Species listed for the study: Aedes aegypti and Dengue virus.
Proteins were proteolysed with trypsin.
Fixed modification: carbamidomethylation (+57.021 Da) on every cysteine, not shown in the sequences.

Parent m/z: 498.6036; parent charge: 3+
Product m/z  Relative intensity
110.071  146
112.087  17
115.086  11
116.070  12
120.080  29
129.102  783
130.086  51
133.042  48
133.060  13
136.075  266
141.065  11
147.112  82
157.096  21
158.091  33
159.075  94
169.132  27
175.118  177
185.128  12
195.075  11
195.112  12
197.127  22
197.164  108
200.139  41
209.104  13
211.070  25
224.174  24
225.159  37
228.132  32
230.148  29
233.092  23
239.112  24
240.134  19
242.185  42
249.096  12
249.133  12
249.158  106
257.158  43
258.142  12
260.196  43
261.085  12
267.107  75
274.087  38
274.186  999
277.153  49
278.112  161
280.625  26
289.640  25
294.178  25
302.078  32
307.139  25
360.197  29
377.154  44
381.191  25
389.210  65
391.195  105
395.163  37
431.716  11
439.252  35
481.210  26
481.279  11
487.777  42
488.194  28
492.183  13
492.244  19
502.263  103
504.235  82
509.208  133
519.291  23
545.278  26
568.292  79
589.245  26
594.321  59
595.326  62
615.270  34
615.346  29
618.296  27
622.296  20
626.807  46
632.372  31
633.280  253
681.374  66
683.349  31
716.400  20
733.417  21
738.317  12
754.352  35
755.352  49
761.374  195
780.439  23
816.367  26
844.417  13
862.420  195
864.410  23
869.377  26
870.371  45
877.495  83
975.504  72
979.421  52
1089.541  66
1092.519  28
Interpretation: KLYNLTKEDDVR, 99%
Mods: none; Elemental formula: C65H108N18O22; Theoretical neutral mass: 1492.7886 Da; Intensity explained: 55%; Cleavages seen: 11 of 11; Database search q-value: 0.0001; Order not fixed by the main ion series: none
Labelled peaks: Imm-R-NH3 at 112.087 | Imm-Y at 136.075 | y1-NH3 at 158.091 | y1 at 175.118 | y3 2+ at 195.112 | internal-NL-CO at 200.139 | b2-H2O at 224.174 | b2-NH3 at 225.159 | internal-NL at 228.132 | internal-TK at 230.148 | internal-KE-H2O at 240.134 | b2 at 242.185 | internal-LY-CO at 249.158 | y2-NH3 at 257.158 | internal-KE at 258.142 | y2 at 274.186 | internal-LY at 277.153 | internal-YN at 278.112 | y6 2+ at 381.191 | y3 at 389.210 | internal-LYN at 391.195 | y7 2+ at 431.716 | internal-KEDD at 488.194 | internal-YNLT at 492.244 | b4-NH3 at 502.263 | y4 at 504.235 | b4 at 519.291 | y9 2+ at 545.278 | y5-H2O at 615.270 | b5-NH3 at 615.346 | y10-NH3 2+ at 618.296 | y10 2+ at 626.807 | b5 at 632.372 | y5 at 633.280 | y11 2+ at 683.349 | b6-NH3 at 716.400 | b6 at 733.417 | y6 at 761.374 | y7-H2O at 844.417 | y7 at 862.420 | y8 at 975.504 | y9 at 1089.541